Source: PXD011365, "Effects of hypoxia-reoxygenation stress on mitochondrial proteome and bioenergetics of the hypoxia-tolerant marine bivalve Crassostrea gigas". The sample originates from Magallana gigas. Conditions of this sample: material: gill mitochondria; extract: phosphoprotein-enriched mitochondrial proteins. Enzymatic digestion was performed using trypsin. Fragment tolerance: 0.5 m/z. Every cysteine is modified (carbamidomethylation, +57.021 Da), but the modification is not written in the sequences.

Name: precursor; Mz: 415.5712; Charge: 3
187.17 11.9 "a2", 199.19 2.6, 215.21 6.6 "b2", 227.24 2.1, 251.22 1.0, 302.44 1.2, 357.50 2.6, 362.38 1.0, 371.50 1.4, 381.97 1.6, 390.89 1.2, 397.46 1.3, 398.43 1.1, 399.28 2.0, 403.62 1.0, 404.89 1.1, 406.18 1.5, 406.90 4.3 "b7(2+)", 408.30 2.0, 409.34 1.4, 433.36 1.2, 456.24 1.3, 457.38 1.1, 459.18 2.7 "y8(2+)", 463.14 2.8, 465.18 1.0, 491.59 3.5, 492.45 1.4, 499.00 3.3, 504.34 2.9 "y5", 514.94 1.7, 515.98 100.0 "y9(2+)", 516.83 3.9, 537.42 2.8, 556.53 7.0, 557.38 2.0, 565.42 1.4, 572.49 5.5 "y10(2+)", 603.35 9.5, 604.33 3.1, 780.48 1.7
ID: TLIHLYAAQSK, 99%
Formula: C57H93N15O16
Theoretical neutral mass: 1243.6925 Da
Precursor mass error: -0.6 ppm
Neutral mass: 1243.692 Da
Residues the ladder does not order: H4-Y6, A8-K11